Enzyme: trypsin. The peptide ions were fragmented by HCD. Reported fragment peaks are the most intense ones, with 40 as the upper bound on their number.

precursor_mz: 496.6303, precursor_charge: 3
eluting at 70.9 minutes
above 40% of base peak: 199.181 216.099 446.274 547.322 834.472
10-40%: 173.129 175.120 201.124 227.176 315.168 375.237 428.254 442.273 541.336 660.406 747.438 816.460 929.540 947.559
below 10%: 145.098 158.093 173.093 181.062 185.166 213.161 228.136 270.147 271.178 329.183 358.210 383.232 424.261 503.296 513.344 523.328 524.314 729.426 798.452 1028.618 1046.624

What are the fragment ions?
{"175.120": "y1 +R", "375.237": "y3 +SL", "446.274": "y4 +A", "547.322": "y5 +T", "660.406": "y6 +L", "747.438": "y7 +S", "834.472": "y8 +S", "947.559": "y9 +I", "1046.624": "y10 +V", "227.176": "b2 +LI", "442.273": "b4 +SQ", "541.336": "b5 +V", "158.093": "y1-17", "271.178": "y2-17", "358.210": "y3-17", "729.426": "y7-18", "816.460": "y8-18", "929.540": "y9-18", "1028.618": "y10-18", "424.261": "b4-18", "523.328": "b5-18", "524.314": "b5-17", "199.181": "a2", "513.344": "a5", "145.098": "internal TA-28", "173.093": "internal TA", "173.129": "internal IS-28", "185.166": "internal VI-28", "201.124": "internal IS", "213.161": "internal VI", "216.099": "internal SQ", "228.136": "internal QV", "315.168": "internal SQV", "329.183": "internal ISQ", "428.254": "internal ISQV"}

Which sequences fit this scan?
LISQVISSLTASLR, probability 99%

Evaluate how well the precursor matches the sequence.
Referenced to the computed m/z of 496.6312, the error is -1.9 ppm.

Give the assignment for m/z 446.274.
Ion y4 is the peak at m/z 446.274: the last 4 residues (ASLR), charge 1+.

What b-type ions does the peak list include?
b2, b4 and b5.

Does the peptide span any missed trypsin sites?
No missed sites.